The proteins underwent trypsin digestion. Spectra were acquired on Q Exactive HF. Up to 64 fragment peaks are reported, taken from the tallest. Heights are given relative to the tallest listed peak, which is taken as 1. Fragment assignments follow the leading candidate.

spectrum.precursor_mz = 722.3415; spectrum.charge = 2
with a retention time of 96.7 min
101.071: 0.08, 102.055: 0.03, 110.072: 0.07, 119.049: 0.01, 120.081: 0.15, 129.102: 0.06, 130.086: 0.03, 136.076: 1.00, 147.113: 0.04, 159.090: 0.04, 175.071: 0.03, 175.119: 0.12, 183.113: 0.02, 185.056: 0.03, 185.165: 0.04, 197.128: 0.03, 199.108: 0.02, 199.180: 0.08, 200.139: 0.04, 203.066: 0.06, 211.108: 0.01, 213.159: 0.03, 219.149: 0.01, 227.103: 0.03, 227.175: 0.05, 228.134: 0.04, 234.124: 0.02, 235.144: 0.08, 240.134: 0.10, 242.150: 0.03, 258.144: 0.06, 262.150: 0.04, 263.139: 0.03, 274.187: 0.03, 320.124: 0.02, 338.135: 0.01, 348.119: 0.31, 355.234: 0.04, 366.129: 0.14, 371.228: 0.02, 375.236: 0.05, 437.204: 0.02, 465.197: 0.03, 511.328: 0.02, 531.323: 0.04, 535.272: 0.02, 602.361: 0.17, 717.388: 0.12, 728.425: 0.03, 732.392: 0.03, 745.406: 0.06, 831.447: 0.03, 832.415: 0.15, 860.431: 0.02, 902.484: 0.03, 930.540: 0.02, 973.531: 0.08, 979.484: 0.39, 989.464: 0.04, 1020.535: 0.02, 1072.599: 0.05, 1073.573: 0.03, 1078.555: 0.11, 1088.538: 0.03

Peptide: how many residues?
Residue count: 13.

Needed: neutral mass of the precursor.
1442.668 Da, where the mass equals 2 times (m/z − 1.00728).

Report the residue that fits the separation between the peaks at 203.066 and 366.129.
Here the gap is 163.063, a match for tyrosine (Y) with its residue mass of 163.063.

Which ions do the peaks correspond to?
175.119 y1 +R, 262.150 y2 +S, 375.236 y3 +L, 531.323 y5 +GV, 602.361 y6 +A, 717.388 y7 +D, 832.415 y8 +D, 979.484 y9 +F, 1078.555 y10 +V, 203.066 b2 +DS, 366.129 b3 +Y, 465.197 b4 +V, 185.056 b2-H2O, 348.119 b3-H2O, 175.071 a2, 338.135 a3, 437.204 a4, 185.165 int. VL-CO, 213.159 int. VL, 228.134 int. AGV, 235.144 int. YV-CO, 263.139 int. YV, 120.081 imm. F, 136.076 imm. Y

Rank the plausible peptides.
#1 DSYVFDDAGVLSR	confident

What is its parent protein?
TPM domain-containing protein (LOC100813027, C6TM31), residues 105 to 117; the same sequence is also encoded elsewhere (other genes: 1).

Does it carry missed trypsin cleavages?
None present.

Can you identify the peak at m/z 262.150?
m/z 262.150, ion y2, the last 2 residues (SR), charge 1+.